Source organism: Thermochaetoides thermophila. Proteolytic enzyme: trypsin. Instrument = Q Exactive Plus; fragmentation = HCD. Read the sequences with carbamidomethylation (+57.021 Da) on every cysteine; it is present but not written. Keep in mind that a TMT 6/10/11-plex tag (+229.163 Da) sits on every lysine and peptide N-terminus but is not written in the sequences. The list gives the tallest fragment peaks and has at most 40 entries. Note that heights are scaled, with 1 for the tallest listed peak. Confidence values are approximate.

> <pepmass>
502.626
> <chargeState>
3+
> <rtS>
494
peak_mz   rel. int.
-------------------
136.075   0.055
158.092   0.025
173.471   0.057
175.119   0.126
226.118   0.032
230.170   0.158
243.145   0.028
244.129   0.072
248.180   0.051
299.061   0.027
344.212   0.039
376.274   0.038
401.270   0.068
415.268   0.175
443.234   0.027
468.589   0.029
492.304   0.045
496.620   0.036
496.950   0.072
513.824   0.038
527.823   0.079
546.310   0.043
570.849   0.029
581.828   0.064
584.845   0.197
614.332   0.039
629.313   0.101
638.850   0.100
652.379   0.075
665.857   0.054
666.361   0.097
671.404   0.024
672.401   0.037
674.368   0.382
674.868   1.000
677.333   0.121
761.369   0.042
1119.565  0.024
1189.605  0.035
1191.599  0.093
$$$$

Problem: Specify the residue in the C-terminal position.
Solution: Arginine, written R.

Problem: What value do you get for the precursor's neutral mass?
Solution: It is 1504.856 Da, since (m/z − 1.00728) × 3 gives that value.

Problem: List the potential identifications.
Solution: NAGKPGANYR (confidence 90%)

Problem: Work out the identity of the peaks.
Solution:
175.119 y1
677.333 y6
546.310 y8++
581.828 y9++
344.212 b1
415.268 b4++
492.304 b6++
527.823 b7++
584.845 b8++
158.092 y1-NH3
496.620 p-H2O+++
496.950 p-NH3+++
226.118 int(PGA)
136.075 Imm-Y
230.170 cleaved tag